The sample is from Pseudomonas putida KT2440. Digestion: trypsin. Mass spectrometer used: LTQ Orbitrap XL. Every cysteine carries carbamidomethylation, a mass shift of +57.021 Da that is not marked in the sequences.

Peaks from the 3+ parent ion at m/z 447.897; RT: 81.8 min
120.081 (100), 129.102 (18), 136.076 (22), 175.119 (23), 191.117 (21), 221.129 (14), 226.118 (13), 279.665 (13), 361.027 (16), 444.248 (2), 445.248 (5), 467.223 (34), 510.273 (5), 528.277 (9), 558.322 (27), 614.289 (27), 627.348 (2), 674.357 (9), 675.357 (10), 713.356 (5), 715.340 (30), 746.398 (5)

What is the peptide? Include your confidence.
1. KNPTSVTFYER (99%)

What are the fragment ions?
175.119 = y1, 467.223 = y3, 614.289 = y4, 715.340 = y5, 221.129 = b4^2+, 528.277 = b5, 627.348 = b6, 226.118 = b2-NH3, 510.273 = b5-H2O, 120.081 = immonium F, 136.076 = immonium Y